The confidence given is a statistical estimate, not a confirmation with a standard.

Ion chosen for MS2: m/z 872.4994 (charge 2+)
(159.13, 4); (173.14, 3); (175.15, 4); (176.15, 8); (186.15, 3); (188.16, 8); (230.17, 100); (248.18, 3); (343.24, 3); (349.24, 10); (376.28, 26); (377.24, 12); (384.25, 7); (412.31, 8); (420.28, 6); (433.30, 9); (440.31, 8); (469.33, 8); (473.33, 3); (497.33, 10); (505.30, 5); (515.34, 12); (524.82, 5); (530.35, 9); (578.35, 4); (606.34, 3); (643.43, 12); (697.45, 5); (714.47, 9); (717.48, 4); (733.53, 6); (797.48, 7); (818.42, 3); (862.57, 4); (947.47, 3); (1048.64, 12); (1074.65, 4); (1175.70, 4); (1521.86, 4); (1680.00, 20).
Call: (tmt)-FQTM(ox)EEK(tmt)K(tmt)
Match confidence: firm
Modified residues: a TMT 6/10/11-plex tag on the N-terminus, oxidation on M4, a TMT 6/10/11-plex tag on K7 and a TMT 6/10/11-plex tag on K8
Molecular formula: C69[13C]12H133N14[15N]3O22S
Calculated monoisotopic mass: 1742.9845 Da
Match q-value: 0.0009
Source protein: Large ribosomal subunit protein uL3 (RPL3, P39023)
Residues: 379-386
Species: Homo sapiens
Observed mass: 1742.984 Da
Stretches of unproven order: M4-E5
Peaks accounted for:
230.17,tag ion
349.24,a1
376.28,y1
377.24,b1
505.30,b2
578.35,a3
606.34,b3
733.53,y2
818.42,b5-64
862.57,y3
947.47,b6-64
1074.65,y5-64
1175.70,y6-64

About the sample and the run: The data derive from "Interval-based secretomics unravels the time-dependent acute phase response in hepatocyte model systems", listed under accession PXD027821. The sample was taken from Homo sapiens. Conditions of this sample: material: secretome (cell culture supernatant). Proteins were proteolysed with trypsin. Instrument: Q Exactive.